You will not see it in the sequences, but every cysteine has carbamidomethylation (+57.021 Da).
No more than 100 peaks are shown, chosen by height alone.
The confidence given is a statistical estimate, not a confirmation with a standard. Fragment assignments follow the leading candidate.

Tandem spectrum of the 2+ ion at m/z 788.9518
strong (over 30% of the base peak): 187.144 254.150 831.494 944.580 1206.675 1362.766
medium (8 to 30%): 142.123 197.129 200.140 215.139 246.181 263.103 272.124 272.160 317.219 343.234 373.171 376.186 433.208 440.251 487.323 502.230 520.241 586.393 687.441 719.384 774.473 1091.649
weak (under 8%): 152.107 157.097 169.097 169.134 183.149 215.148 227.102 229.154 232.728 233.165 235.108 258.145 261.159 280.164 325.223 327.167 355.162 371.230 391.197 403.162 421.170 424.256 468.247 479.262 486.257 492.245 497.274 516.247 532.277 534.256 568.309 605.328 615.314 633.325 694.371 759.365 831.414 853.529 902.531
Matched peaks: 246.181 is y2, 317.219 is y3, 487.323 is y5, 586.393 is y6, 687.441 is y7, 774.473 is y8, 831.494 is y9, 944.580 is y10, 1091.649 is y11, 1206.675 is y12, 1362.766 is y14, 215.139 is b2, 272.160 is b3, 371.230 is b4, 486.257 is b5, 633.325 is b6, 229.154 is y2-NH3, 197.129 is b2-H2O, 254.150 is b3-H2O, 468.247 is b5-H2O, 615.314 is b6-H2O, 187.144 is a2, 343.234 is a4, 605.328 is a6, 157.097 is internal GV, 200.140 is internal AK, 233.165 is internal FI-CO, 235.108 is internal DF-CO, 258.145 is internal TGV, 261.159 is internal FI, 263.103 is internal DF, 272.124 is internal GVD, 373.171 is internal TGVD, 376.186 is internal DFI, 433.208 is internal DFIG
Best candidate: ITGVDFIGSTVGLAKV, probability 0.99
PTMs: none; Molecular formula: C72H121N17O22; Bond coverage: 12 of 15; Taxon: Mus musculus; Observed mass: 1575.889 Da; Order not shown by the fragments: I1-T2, G12-L13, K15-V16

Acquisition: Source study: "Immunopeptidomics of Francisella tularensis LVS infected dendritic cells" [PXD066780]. The peptides were measured without protease digestion. Measured on Q Exactive.